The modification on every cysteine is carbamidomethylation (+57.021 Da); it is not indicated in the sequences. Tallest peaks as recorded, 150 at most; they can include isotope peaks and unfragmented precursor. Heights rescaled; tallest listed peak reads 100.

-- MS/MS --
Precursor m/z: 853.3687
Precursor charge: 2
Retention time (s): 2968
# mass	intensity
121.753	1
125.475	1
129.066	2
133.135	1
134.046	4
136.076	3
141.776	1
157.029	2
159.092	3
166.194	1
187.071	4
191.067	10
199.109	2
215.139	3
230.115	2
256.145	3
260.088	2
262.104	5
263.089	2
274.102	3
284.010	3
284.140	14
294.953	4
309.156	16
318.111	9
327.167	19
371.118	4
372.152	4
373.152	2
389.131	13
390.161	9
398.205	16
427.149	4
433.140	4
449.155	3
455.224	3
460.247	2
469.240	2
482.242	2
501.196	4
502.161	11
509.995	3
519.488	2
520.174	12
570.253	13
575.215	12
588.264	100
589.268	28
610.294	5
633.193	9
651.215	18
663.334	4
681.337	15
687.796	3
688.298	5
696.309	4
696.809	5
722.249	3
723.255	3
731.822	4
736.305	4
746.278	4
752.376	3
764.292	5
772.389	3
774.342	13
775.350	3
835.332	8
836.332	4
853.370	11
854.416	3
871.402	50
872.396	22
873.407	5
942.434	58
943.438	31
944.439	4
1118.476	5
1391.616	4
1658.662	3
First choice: SDGEMMIAPWPTQAGD, probability 99%
Mods: none | Elemental formula: C72H108N18O26S2 | Calculated mass: 1704.7124 Da | From protein: ATPase SWSAP1 (SWSAP1, Q6NVH7) | Taxon: Homo sapiens | Residues whose order the peaks leave open: S1-G3, P11-T12
Ion assignments: int(AG) at 129.066, y1 at 134.046, immonium W at 159.092, int(GE) at 187.071, y2 at 191.067, int(PT) at 199.109, int(TQ) at 230.115, int(PW-CO) at 256.145, b3 at 260.088, y3 at 262.104, int(MM) at 263.089, int(PW) at 284.140, int(PTQ-H2O) at 309.156, int(GEM) at 318.111, int(PTQ) at 327.167, b4-H2O at 371.118, y4-H2O at 372.152, b4 at 389.131, y4 at 390.161, int(PTQA) at 398.205, int(DGEM) at 433.140, int(GEMM) at 449.155, int(PTQAG) at 455.224, int(PWPT) at 482.242, b5-H2O at 502.161, b5 at 520.174, y6-H2O at 570.253, y6 at 588.264, y6 isotope at 589.268, b6-H2O at 633.193, b6 at 651.215, int(PWPTQA) at 681.337, a7 at 736.305, b7-H2O at 746.278, b7 at 764.292, y7 at 774.342, y7 isotope at 775.350, b8 at 835.332, b8 isotope at 836.332, precursor++ at 853.370, y8 at 871.402, y9 at 942.434, y9 isotope at 943.438, y9 2nd isotope at 944.439, b10 at 1118.476

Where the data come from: Taxon: Homo sapiens. Ion dissociation was performed by HCD.